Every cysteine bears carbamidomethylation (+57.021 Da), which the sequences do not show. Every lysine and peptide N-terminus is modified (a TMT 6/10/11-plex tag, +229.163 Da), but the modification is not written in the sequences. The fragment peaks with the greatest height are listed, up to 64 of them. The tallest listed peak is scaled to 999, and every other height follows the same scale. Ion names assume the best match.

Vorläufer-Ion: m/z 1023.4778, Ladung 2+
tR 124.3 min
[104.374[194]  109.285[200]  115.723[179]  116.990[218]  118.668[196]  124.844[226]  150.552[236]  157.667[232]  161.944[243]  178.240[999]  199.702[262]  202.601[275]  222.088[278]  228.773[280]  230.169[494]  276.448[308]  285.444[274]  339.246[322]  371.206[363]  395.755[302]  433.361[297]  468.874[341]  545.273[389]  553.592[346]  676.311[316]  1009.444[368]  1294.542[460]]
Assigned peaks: 230.169 is intact tag | 545.273 is b3 | 676.311 is b4 | 1009.444 is b7
Interpretation: EGEMGFEPCYTEVLR, weak, 60%

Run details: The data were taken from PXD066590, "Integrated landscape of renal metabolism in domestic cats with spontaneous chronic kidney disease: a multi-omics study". The biological source of the sample is Felis catus. Sample conditions: material: kidney cortex. The protease here was trypsin. Acquired on Orbitrap Fusion Lumos.